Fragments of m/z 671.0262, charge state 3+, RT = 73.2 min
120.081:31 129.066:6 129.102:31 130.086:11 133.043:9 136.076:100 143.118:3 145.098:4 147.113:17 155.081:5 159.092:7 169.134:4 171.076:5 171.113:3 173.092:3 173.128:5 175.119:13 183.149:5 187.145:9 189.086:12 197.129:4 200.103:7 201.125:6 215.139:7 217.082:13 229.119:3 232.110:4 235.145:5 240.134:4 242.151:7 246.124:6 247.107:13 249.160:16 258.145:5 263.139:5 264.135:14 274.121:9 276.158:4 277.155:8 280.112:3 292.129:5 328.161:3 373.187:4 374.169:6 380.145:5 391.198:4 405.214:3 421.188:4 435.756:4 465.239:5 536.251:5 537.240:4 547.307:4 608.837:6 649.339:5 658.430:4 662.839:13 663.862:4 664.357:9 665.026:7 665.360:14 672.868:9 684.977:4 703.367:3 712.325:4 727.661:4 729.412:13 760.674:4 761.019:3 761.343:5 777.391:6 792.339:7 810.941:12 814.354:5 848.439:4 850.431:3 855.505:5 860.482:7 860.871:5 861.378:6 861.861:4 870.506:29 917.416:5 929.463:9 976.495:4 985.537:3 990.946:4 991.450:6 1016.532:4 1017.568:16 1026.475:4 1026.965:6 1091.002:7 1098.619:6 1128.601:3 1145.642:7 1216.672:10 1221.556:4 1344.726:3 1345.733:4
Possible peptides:
#1 QYVYLQAQFPDRLLEK	0.99
PTMs: none
Formula: C94H143N23O26
Precursor mass error: -0.3 ppm
Intensity explained: 61%
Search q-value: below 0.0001
Source protein: Complement component c3-2 (C3, F8R8R1)
Location: 105-120
Organism: Dicentrarchus labrax
Measured neutral mass: 2010.057 Da
Order not fixed by the main ion series: Q1-Y2, P10-D11, R12-L14
Explained peaks:
- 147.113: y1
- 276.158: y2
- 658.430: y5
- 870.506: y7
- 435.756: y7 2+
- 1017.568: y8
- 1145.642: y9
- 1216.672: y10
- 608.837: y10 2+
- 1344.726: y11
- 672.868: y11 2+
- 729.412: y12 2+
- 810.941: y13 2+
- 860.482: y14 2+
- 292.129: b2
- 391.198: b3
- 129.102: y1-H2O
- 130.086: y1-NH3
- 258.145: y2-H2O
- 1128.601: y9-NH3
- 663.862: y11-H2O 2+
- 664.357: y11-NH3 2+
- 274.121: b2-H2O
- 373.187: b3-H2O
- 374.169: b3-NH3
- 536.251: b4-H2O
- 537.240: b4-NH3
- 649.339: b5-H2O
- 777.391: b6-H2O
- 848.439: b7-H2O
- 976.495: b8-H2O
- 264.135: a2
- 665.026: p-H2O 3+
- 200.103: int. QA
- 235.145: int. YV-CO
- 242.151: int. LQ
- 249.160: int. YL-CO
- 263.139: int. YV
- 277.155: int. YL
- 328.161: int. QAQ
- 405.214: int. YLQ
- 120.081: immonium F
- 136.076: immonium Y
- 665.360: p-H2O 3+ iso1
- 1345.733: y11 iso1

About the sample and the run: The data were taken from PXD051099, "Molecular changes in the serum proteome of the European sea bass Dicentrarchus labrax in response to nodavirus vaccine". Organism(s): Dicentrarchus labrax. The sample: material: blood serum. Digest: trypsin. Measurements were performed with Orbitrap Exploris 480 as the instrument.